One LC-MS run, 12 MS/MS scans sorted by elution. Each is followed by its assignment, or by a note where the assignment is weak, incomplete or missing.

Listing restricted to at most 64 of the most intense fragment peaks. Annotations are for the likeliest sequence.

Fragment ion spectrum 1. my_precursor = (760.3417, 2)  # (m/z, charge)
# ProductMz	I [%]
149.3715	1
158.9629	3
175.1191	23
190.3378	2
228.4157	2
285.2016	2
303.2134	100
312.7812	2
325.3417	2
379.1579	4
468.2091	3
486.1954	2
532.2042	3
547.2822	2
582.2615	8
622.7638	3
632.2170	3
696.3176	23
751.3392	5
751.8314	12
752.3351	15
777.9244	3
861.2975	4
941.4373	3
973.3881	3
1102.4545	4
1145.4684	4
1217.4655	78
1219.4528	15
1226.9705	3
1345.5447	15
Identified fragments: y(1) +R = 175.1191, y(2) +K = 303.2134, y(4) +ED = 547.2822, y(8) = 941.4373, b(4) = 379.1579, b(10) = 973.3881, b(11) +E = 1102.4545, b(12) +D = 1217.4655, b(13) +K = 1345.5447, y(2)-H2O = 285.2016, p-H2O++ = 751.3392, p-NH3++ = 751.8314, p-NH3++ 13C = 752.3351
Plausible peptides:
* AVADAEGHAEEDKR with a sodium ion in place of a proton (+21.982 Da); the site is not settled, 0.40

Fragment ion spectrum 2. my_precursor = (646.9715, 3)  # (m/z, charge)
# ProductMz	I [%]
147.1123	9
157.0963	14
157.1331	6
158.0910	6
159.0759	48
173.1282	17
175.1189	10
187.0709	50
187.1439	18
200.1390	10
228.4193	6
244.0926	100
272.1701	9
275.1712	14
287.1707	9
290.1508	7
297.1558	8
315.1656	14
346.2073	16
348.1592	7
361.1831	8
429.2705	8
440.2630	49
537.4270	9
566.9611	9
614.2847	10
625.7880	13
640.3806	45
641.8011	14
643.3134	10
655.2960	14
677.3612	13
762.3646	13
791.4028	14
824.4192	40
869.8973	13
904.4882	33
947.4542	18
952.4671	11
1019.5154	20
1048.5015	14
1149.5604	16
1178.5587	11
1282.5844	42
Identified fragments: y(1) +K = 147.1123, y(3) +GA = 275.1712, y(4) +A = 346.2073, y(7) +YEK[+58.0055] = 824.4192, y(8) +Q = 952.4671, y(11) +SNE = 1282.5844, y(11)++ = 641.8011, b(2) +DA = 187.0709, b(3) +G = 244.0926, y(2)-H2O = 200.1390, a(2) = 159.0759, GV internal = 157.0963, ISN-H2O internal = 297.1558, ISN internal = 315.1656
Plausible peptides:
* DAGVGSGISNEQYEK[+58.0055]AGAK, 0.40

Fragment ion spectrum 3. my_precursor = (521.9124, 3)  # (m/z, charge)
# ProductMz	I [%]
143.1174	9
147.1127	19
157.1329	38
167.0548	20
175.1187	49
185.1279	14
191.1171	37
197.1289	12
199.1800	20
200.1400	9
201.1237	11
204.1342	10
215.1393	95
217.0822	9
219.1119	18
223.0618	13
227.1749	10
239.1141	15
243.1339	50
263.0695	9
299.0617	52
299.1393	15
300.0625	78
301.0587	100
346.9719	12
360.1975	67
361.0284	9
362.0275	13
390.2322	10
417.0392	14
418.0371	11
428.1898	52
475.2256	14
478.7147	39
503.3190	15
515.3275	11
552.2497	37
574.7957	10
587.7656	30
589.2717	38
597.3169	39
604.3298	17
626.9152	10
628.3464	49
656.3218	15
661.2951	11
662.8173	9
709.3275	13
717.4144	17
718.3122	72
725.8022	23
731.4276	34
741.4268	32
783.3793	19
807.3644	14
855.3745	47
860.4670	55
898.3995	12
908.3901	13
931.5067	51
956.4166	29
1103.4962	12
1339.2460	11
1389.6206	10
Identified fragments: y(1) +R = 175.1187, y(3) +GQ = 360.1975, y(4) +N[+0.9840] = 475.2256, y(5) +N = 589.2717, y(6) +E = 718.3122, y(7) +H = 855.3745, y(7)++ = 428.1898, y(8) +T = 956.4166, y(8)++ = 478.7147, y(9) +F = 1103.4962, y(9)++ = 552.2497, y(10)++ +A = 587.7656, y(11)++ +F = 661.2951, b(2) +LE = 243.1339, b(12) = 1389.6206, a(2) = 215.1393
Plausible peptides:
* LEFAFTHENN[+0.9840]GQR, 0.99
Chemical formula: C68H98N20O23; Calculated monoisotopic mass: 1562.7114 Da; Mass error: +2.6 ppm; Order not fixed by the main ion series: L1-E2, G11-Q12

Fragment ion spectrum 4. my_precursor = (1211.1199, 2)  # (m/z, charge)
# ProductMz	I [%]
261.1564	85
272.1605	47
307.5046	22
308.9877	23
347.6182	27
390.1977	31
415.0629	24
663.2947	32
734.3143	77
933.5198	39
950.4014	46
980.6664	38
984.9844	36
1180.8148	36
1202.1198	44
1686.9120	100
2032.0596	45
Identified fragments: y(2) +NK = 261.1564, y(3) +E = 390.1977, y(6) +TGD = 663.2947, y(9) +TDA = 950.4014, b(3) +TGL = 272.1605, b(8) = 933.5198, b(15) = 1686.9120, p-NH3++ = 1202.1198
Plausible peptides:
* TGLLYTQRPVIVETDATGDENK via the M+1 peak, 0.90
Chemical formula: C104H170N28O38; Calculated monoisotopic mass: 2419.2231 Da; Order not fixed by the main ion series: T1-L3, L4-R8, P9-E13, T14-D15, T17-D19, N21-K22

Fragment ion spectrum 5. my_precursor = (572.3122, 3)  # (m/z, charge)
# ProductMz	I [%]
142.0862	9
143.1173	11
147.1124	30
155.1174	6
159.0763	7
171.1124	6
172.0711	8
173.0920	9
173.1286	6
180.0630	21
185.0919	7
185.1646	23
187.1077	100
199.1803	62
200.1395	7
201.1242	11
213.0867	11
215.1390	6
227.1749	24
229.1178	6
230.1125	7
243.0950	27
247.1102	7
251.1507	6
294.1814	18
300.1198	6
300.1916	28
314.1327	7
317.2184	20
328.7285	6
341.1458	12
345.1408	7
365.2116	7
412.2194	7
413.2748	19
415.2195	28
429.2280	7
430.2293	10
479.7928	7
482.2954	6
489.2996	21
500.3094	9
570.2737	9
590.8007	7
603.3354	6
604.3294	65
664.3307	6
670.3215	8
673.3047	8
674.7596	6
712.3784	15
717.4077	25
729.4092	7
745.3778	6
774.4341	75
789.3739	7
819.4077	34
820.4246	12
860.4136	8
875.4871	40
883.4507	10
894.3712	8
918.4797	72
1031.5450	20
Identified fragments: y(1) +K = 147.1124, y(3) +GI = 317.2184, y(5) +TA = 489.2996, y(6) +D = 604.3294, y(7) +I = 717.4077, y(8) +G = 774.4341, y(9) +T = 875.4871, b(2) +IK[+58.0055] = 300.1916, b(3) +I = 413.2748, b(4) +S = 500.3094, b(6) +PD = 712.3784, b(12)++ = 664.3307, b(2)-NH3++ = 142.0862, b(4)-H2O = 482.2954, b(7)-NH3++ = 412.2194, TAG internal = 230.1125, SPD internal = 300.1198, PDQ internal = 341.1458, DQT internal = 345.1408
Plausible peptides:
* IK[+58.0055]ISPDQTGIDTAGIK, 0.75

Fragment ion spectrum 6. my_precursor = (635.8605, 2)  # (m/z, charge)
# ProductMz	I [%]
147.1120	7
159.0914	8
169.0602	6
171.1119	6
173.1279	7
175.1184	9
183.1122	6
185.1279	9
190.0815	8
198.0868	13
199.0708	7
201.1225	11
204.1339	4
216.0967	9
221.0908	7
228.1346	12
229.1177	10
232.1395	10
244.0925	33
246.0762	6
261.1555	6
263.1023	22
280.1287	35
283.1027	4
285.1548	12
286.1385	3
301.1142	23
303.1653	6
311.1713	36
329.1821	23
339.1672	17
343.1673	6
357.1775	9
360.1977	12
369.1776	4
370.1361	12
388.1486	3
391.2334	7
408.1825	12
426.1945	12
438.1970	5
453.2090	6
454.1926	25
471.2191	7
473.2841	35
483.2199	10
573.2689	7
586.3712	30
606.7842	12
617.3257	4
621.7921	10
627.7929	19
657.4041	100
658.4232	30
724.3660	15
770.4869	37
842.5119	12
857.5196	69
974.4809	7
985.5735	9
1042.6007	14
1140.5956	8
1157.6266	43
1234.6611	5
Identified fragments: y(1) +R = 175.1184, y(2) +G = 232.1395, y(3) +Q = 360.1977, y(4) +L = 473.2841, y(5) +I = 586.3712, y(6) +A = 657.4041, y(7) +I = 770.4869, y(8) +S = 857.5196, y(9) +Q = 985.5735, y(10) +G = 1042.6007, y(11) +N[+0.9840] = 1157.6266, b(2) +IN[+0.9840] = 229.1177, b(3) +G = 286.1385, y(3)-NH3 = 343.1673, y(11)-NH3 = 1140.5956, b(5)-H2O = 483.2199, a(2) = 201.1225, IA internal = 185.1279, QS-H2O internal = 198.0868, QS internal = 216.0967, N[+0.9840]GQ internal = 301.1142, QSI-H2O internal = 311.1713, QSI internal = 329.1821, N[+0.9840]GQS internal = 388.1486
Plausible peptides:
* IN[+0.9840]GQSIAILQGR, 0.99
Chemical formula: C54H95N17O18; Calculated monoisotopic mass: 1269.7041 Da; Mass error: +1.8 ppm; Order not fixed by the main ion series: none

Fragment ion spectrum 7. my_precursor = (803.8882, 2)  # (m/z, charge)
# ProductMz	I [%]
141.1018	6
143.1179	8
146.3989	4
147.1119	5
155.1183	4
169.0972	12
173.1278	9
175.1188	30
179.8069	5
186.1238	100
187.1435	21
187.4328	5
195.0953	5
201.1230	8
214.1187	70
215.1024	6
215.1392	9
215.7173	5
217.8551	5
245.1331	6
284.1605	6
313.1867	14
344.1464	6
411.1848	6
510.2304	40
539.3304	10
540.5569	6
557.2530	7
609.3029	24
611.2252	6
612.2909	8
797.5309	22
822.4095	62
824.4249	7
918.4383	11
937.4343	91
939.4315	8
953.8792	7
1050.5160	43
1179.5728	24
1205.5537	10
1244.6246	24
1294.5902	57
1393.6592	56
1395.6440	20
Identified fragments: y(1) +R = 175.1188, y(4) +YGD = 510.2304, y(5) +V = 609.3029, y(7) +NV = 822.4095, y(8) +N[+0.9840] = 937.4343, y(9) +L = 1050.5160, y(10) +E = 1179.5728, y(11) +D = 1294.5902, y(12) +V = 1393.6592, b(2) +NV = 214.1187, b(3) +V = 313.1867, b(5) +DE = 557.2530, b(4)-NH3 = 411.1848, a(2) = 186.1238, VD internal = 215.1024, VDE internal = 344.1464
Plausible peptides:
* NVVDELN[+0.9840]NVVYGDR, 0.98
Chemical formula: C68H107N19O26; Calculated monoisotopic mass: 1605.7635 Da; Mass error: -1.0 ppm; Order not fixed by the main ion series: N1-V2, N8-V9, Y11-D13

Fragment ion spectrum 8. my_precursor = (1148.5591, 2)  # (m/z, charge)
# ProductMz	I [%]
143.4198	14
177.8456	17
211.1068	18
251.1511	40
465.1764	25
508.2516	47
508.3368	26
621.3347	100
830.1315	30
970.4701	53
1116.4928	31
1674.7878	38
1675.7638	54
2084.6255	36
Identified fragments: y(15) = 1674.7878, b(2) +HL = 251.1511, b(4) +EQ = 508.2516, b(5) +L = 621.3347
Plausible peptides:
* HLEQLPDLAHNVETFTMDGK via the M+1 peak, 0.60

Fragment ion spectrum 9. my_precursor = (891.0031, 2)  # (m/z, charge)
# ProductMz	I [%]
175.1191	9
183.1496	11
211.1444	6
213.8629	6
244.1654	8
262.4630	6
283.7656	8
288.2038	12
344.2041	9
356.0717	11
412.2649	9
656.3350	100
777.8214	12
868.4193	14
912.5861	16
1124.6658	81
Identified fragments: y(1) +R = 175.1191, y(2) +L = 288.2038, y(8) = 912.5861, y(10) +PD = 1124.6658, b(4) = 412.2649, b(6) +ED = 656.3350, b(8) +PD = 868.4193
Plausible peptides:
* AALREDPDILLVGELR via the M+1 peak, 0.90
Chemical formula: C78H134N22O25; Calculated monoisotopic mass: 1778.9890 Da; Order not fixed by the main ion series: A1-R4, E5-D6, P7-D8, I9-E14

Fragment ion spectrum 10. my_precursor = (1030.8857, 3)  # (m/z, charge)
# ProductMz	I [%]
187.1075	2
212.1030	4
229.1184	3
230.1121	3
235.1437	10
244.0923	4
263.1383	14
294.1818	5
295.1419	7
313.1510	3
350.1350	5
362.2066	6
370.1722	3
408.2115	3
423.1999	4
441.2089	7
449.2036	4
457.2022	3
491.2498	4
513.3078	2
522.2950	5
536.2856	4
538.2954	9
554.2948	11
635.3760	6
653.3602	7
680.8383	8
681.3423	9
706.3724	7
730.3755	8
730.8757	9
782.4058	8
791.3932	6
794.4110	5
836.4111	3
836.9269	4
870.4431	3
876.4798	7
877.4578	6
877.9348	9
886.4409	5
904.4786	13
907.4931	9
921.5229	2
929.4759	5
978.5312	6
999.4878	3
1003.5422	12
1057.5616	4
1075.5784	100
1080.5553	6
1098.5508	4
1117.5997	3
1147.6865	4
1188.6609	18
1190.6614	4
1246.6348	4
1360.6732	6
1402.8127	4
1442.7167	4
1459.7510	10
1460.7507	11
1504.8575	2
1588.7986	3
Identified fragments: y(2) +FK = 294.1818, y(4) +VE = 522.2950, y(5) +I = 635.3760, y(9) = 907.4931, y(10) +A = 978.5312, y(11) +P = 1075.5784, y(11)++ = 538.2954, y(12) +I = 1188.6609, y(14) +TL = 1402.8127, b(2) +VY = 263.1383, b(3) +V = 362.2066, b(4) +E = 491.2498, b(7) +GGK[+58.0055] = 791.3932, b(8) +L = 904.4786, b(9) +V = 1003.5422, b(10) +N = 1117.5997, b(11) +E = 1246.6348, b(12) +N = 1360.6732, b(12)++ = 680.8383, b(13) +V = 1459.7510, b(13)++ = 730.3755, b(14)++ +Q = 794.4110, y(11)-H2O = 1057.5616, b(13)-NH3 = 1442.7167, b(15)-NH3++ = 836.4111, b(16)-H2O++ = 886.4409, a(2) = 235.1437, a(8) = 876.4798, QT-H2O internal = 212.1030, VE internal = 229.1184, QT internal = 230.1121, NE internal = 244.0923, PAGGS internal = 370.1722, PAGGSA internal = 441.2089, YVEG internal = 449.2036, VNEN internal = 457.2022, b(12)++ 13C = 681.3423, b(13)++ 13C = 730.8757, b(13) 13C = 1460.7507
Plausible peptides:
* VYVEGGK[+58.0055]LVNENVQTTLIPAGGSAIVEFK, 0.70

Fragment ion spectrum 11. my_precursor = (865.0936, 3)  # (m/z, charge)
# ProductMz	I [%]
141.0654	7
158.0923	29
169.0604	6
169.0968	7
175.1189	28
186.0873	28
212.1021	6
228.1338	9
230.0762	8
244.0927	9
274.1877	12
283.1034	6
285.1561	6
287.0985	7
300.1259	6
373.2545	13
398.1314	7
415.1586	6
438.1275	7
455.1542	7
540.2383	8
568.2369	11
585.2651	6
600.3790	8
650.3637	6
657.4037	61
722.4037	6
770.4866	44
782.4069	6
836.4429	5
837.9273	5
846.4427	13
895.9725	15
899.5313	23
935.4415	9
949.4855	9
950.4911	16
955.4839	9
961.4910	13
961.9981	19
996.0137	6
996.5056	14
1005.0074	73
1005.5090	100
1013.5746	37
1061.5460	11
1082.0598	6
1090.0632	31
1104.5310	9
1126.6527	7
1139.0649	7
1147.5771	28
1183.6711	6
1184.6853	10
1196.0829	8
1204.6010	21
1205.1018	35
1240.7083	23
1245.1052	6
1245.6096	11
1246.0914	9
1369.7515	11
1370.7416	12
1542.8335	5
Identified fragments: y(1) +R = 175.1189, y(2) +V = 274.1877, y(3) +V = 373.2545, y(5) +NI = 600.3790, y(6) +G = 657.4037, y(7) +I = 770.4866, y(8) +E = 899.5313, y(9) +N = 1013.5746, y(10) +L = 1126.6527, y(11) +G = 1183.6711, y(12) +G = 1240.7083, y(15)++ +TAE[+21.9819] = 782.4069, y(16)++ +Q = 846.4427, y(17)++ +V = 895.9725, y(18)++ +M = 961.4910, y(19)++ +S = 1005.0074, y(20)++ +I = 1061.5460, y(21)++ +G = 1090.0632, y(22)++ +D = 1147.5771, y(23)++ +N = 1204.6010, b(2) +NA = 186.0873, b(3) +N = 300.1259, b(4) +D = 415.1586, b(6) +GI = 585.2651, y(16)-NH3++ = 837.9273, y(19)-H2O++ = 996.0137, y(19)-NH3++ = 996.5056, y(22)-NH3++ = 1139.0649, y(23)-NH3++ = 1196.0829, b(2)-NH3 = 169.0604, b(3)-NH3 = 283.1034, b(4)-NH3 = 398.1314, b(5)-NH3 = 455.1542, b(6)-NH3 = 568.2369, a(2) = 158.0923, VQ internal = 228.1338, ND internal = 230.0762, NE internal = 244.0927, GLN internal = 285.1561, NDG internal = 287.0985, y(18)++ 13C = 961.9981, y(19)++ 13C = 1005.5090, y(23)++ 13C = 1205.1018
Plausible peptides:
* NANDGISMVQTAEGGLNEIGNIVVR and a sodium ion in place of a proton (+21.982 Da), position not fixed by the fragments, 0.90

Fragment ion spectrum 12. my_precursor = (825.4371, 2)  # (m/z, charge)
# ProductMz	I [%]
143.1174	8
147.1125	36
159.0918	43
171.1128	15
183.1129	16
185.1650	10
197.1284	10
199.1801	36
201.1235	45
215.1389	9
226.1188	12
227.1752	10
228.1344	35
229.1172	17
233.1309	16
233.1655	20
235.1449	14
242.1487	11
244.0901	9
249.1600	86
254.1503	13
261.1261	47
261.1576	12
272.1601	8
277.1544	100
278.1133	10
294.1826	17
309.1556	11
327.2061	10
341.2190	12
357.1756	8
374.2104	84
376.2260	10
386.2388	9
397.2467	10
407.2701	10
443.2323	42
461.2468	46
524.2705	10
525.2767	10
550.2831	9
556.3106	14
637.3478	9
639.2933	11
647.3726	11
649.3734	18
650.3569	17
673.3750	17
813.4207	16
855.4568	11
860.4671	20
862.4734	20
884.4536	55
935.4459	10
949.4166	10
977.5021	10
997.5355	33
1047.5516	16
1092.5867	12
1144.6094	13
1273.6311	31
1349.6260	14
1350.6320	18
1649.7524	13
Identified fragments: y(1) +K = 147.1125, y(2) +F = 294.1826, y(3) +L = 407.2701, y(5) +NE = 650.3569, y(6) +Y = 813.4207, y(7) +A = 884.4536, y(8) +L = 997.5355, y(9) +F = 1144.6094, y(10) +E = 1273.6311, b(2) +LY = 277.1544, b(3) +V = 376.2260, a(2) = 249.1600, NEL internal = 357.1756
Plausible peptides:
* LYVEFLAYNELFK via the M+1 peak, 0.99
Chemical formula: C82H117N15O21; Calculated monoisotopic mass: 1647.8548 Da; Order not fixed by the main ion series: L1-Y2, N9-E10

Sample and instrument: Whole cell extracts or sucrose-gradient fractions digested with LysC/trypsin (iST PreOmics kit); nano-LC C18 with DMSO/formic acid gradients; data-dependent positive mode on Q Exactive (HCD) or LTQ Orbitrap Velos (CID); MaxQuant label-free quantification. Sample conditions: organism: Bdellovibrio bacteriovorus; material: cells; extract: whole cell extract; method: Q Exactive, HCD, 120 min gradient. The peptides result from digestion with trypsin. Fragmentation method: HCD.